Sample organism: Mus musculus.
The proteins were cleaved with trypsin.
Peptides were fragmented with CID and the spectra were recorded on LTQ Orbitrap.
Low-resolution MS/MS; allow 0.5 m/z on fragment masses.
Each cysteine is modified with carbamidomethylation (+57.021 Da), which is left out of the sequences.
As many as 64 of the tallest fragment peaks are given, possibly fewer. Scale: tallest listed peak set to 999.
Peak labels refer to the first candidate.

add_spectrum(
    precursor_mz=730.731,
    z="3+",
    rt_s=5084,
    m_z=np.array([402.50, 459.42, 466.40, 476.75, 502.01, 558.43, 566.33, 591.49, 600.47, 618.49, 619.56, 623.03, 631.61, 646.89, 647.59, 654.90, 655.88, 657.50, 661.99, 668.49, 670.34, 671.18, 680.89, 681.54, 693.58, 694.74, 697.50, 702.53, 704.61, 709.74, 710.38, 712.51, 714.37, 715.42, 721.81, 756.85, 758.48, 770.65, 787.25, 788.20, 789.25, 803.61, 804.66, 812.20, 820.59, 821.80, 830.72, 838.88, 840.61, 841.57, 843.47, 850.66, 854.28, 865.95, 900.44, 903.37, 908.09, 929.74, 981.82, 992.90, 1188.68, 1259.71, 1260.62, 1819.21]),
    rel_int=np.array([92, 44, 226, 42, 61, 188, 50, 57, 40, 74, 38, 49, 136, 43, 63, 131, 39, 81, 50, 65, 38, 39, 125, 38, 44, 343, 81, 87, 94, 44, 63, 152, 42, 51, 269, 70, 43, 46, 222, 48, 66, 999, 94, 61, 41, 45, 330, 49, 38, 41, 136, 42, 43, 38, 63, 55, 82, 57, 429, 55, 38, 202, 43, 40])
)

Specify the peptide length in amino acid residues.
19 amino acid residues.

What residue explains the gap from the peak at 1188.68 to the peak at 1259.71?
Observed 71.03, residue mass 71.04, matched to alanine (A).

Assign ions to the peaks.
y7 = 803.61; y7(2+) = 402.50; y8(2+) +K = 466.40; y9(2+) +A = 502.01; y11(2+) +CV = 631.61; y12(2+) +V = 680.89; y14(2+) +LV = 787.25; y15(2+) +L = 843.47; y16(2+) +E = 908.09; y17(2+) +F = 981.82; y17(3+) = 654.90; b5 = 618.49; b7 +LV = 830.72; b8 +V = 929.74; b10 +CV = 1188.68; b11 +A = 1259.71; b12(2+) +K = 694.74; y4-17 = 459.42; y13-18(2+) = 721.81; b5-18 = 600.47; b5 13C = 619.56; y7 13C = 804.66; b11 13C = 1260.62

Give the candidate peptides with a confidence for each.
DLFELLVVCVAKPTETISR
Confidence: 99%
Alternative assignments: none